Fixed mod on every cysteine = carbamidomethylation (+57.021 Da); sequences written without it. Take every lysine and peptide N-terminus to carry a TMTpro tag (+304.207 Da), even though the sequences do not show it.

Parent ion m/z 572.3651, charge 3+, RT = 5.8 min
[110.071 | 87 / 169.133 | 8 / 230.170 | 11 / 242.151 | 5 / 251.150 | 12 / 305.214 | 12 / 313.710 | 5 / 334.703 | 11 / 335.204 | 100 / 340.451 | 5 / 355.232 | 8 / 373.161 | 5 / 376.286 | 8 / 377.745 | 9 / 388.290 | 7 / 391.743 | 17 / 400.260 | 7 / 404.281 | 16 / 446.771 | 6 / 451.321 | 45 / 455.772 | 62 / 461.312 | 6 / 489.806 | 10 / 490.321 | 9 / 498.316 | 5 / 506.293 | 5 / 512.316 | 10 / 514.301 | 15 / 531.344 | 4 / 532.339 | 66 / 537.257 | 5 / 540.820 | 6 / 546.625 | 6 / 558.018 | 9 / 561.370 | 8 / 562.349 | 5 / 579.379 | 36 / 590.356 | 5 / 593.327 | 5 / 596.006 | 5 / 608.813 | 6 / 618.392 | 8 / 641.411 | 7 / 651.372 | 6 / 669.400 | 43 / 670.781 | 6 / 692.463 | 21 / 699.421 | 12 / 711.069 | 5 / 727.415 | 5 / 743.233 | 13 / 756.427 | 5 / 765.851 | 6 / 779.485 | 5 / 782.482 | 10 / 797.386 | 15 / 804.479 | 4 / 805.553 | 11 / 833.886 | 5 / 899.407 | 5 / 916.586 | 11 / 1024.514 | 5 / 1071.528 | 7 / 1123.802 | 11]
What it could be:
1. VQHIQLLQK (very high)
Calculated mass: 1714.0751 Da
Explained intensity: 67%
Cleavages seen: 8 of 8
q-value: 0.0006
Protein match: Fibrinogen alpha chain (FGA, P02671)
Residues: 149-157
Observed mass: 1714.073 Da
Peak labels:
[110.071 | 87 <Imm-H> / 169.133 | 8 <none> / 230.170 | 11 <none> / 242.151 | 5 <internal IQ> / 251.150 | 12 <internal HI> / 305.214 | 12 <cleaved tag> / 313.710 | 5 <none> / 334.703 | 11 <none> / 335.204 | 100 <b3 2+> / 340.451 | 5 <none> / 355.232 | 8 <internal IQL> / 373.161 | 5 <none> / 376.286 | 8 <a1> / 377.745 | 9 <none> / 388.290 | 7 <none> / 391.743 | 17 <b4 2+> / 400.260 | 7 <none> / 404.281 | 16 <b1> / 446.771 | 6 <b5-H2O 2+> / 451.321 | 45 <y1> / 455.772 | 62 <b5 2+> / 461.312 | 6 <none> / 489.806 | 10 <none> / 490.321 | 9 <none> / 498.316 | 5 <none> / 506.293 | 5 <none> / 512.316 | 10 <b6 2+> / 514.301 | 15 <none> / 531.344 | 4 <none> / 532.339 | 66 <b2> / 537.257 | 5 <none> / 540.820 | 6 <none> / 546.625 | 6 <none> / 558.018 | 9 <none> / 561.370 | 8 <y2-H2O> / 562.349 | 5 <y2-NH3> / 579.379 | 36 <y2> / 590.356 | 5 <none> / 593.327 | 5 <none> / 596.006 | 5 <none> / 608.813 | 6 <none> / 618.392 | 8 <none> / 641.411 | 7 <a3> / 651.372 | 6 <none> / 669.400 | 43 <b3> / 670.781 | 6 <none> / 692.463 | 21 <y3> / 699.421 | 12 <none> / 711.069 | 5 <none> / 727.415 | 5 <none> / 743.233 | 13 <none> / 756.427 | 5 <none> / 765.851 | 6 <none> / 779.485 | 5 <none> / 782.482 | 10 <b4> / 797.386 | 15 <none> / 804.479 | 4 <none> / 805.553 | 11 <y4> / 833.886 | 5 <none> / 899.407 | 5 <none> / 916.586 | 11 <y5-NH3> / 1024.514 | 5 <none> / 1071.528 | 7 <none> / 1123.802 | 11 <none>]

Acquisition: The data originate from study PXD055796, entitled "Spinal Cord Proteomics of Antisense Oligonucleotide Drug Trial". Taxon: Homo sapiens. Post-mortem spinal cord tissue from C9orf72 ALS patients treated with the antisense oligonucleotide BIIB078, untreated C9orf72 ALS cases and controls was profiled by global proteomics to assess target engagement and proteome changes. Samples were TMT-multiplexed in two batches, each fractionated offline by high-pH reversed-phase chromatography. Sample details: run type: fraction series; material: spinal cord tissue; extract: high-pH reversed-phase peptide fraction; fraction: 43. Proteins were cut into peptides with trypsin. The measurements used Orbitrap Astral as the mass spectrometer and HCD for fragmentation.